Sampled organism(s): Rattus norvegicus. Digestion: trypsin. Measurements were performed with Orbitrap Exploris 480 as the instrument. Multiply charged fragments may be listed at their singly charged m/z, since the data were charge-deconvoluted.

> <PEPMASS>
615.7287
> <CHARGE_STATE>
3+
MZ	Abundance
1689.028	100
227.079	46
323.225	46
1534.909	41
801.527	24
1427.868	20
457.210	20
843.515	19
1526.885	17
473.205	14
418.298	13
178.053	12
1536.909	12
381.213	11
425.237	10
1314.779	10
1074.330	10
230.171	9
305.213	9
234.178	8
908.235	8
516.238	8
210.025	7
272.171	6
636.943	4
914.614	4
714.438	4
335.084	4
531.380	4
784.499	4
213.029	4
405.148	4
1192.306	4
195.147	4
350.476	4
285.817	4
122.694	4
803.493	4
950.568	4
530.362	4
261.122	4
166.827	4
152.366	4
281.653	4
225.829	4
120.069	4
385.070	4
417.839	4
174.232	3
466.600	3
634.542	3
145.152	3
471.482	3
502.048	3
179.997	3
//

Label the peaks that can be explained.
272.171 (y2), 801.527 (y4), 914.614 (y5), 1314.779 (y9), 1427.868 (y10), 714.438 (y10++), 418.298 (b1), 531.380 (b2), 803.493 (b5), 784.499 (y4-NH3), 305.213 (intact tag)

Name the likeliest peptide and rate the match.
(tmtpro)-IISGQQLPK(tmtpro)PR
Confidence: 90%

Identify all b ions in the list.
b1, b2 and b5.